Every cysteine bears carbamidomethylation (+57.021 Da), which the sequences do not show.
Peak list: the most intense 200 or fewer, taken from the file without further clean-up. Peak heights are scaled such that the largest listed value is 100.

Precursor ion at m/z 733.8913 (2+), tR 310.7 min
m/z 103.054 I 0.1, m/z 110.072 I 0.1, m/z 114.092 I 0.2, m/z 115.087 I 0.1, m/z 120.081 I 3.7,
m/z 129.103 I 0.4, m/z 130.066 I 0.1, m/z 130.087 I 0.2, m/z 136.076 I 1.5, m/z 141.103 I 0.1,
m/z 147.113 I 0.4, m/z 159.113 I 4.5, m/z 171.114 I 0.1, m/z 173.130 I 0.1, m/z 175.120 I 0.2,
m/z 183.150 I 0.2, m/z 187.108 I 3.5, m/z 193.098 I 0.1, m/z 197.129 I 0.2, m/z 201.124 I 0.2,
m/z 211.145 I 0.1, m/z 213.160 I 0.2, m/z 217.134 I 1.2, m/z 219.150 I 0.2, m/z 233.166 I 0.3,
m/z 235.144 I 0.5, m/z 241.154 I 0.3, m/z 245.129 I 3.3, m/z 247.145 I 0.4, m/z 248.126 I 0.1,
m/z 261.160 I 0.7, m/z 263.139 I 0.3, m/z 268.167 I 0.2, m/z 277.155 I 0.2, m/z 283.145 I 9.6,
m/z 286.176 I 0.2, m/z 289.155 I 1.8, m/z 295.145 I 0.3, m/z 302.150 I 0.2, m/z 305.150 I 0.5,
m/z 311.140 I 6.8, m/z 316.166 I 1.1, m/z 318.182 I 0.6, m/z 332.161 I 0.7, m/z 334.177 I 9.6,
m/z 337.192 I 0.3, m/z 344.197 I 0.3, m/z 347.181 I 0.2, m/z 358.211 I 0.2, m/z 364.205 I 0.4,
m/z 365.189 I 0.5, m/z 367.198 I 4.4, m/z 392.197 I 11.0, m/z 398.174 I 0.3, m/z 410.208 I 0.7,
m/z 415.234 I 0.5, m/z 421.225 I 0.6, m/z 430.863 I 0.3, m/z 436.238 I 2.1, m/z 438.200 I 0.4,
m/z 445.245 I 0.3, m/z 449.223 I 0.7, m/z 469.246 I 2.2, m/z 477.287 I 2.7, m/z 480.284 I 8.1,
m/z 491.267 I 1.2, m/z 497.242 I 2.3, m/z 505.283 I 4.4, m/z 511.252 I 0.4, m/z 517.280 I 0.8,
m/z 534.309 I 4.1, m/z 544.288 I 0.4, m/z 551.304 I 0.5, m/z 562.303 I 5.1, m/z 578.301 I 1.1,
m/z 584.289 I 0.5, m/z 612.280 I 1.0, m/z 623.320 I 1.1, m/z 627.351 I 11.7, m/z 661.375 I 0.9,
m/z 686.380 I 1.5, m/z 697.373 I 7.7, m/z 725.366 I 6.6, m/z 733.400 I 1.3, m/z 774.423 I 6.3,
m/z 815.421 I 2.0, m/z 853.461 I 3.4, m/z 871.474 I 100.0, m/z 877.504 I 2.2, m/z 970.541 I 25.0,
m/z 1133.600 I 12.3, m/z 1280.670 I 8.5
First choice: SVFYVPFFLGYK, probability 0.99
PTMs: none; Monoisotopic mass: 1465.7646 Da; Intensity explained: 87%; Bonds covered: 9 of 11; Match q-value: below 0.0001; Species: Toxoplasma gondii
Peak assignments: 120.081 is immonium F; 129.103 is y1-H2O; 130.087 is y1-NH3; 136.076 is immonium Y; 147.113 is y1; 159.113 is a2; 171.114 is int LG; 187.108 is b2; 197.129 is int VP; 217.134 is int PF-CO; 219.150 is int VF-CO; 233.166 is int FL-CO; 235.144 is int YV-CO; 245.129 is int PF; 247.145 is int VF; 261.160 is int FL; 263.139 is int YV; 283.145 is int FY-CO; 295.145 is int FF; 311.140 is int FY; 316.166 is b3-H2O; 318.182 is int FLG; 334.177 is b3; 344.197 is int VPF; 367.198 is y3; 392.197 is int PFF; 410.208 is int VFY; 436.238 is y7 2+; 469.246 is a4; 480.284 is y4; 491.267 is int VPFF; 497.242 is b4; 505.283 is int PFFL; 562.303 is int PFFLG; 578.301 is b5-H2O; 627.351 is y5; 725.366 is int PFFLGY; 774.423 is y6; 871.474 is y7; 970.541 is y8; 1133.600 is y9; 1280.670 is y10

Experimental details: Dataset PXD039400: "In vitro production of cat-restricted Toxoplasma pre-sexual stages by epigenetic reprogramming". The study's record names Homo sapiens and Toxoplasma gondii RH. The sample: strain: RH AP2XII-1 mAID / AP2XI-2 mAID; material: infected human foreskin fibroblast cells; genotype: AP2XII-1 and AP2XI-2 conditional double knockdown (auxin-inducible degron); treatment: indole-3-acetic acid (AP2 depletion); time: 48 h; medium: DMEM with 10% fetal bovine serum. The proteins underwent trypsin digestion. The experiment used Q Exactive HF as its mass spectrometer.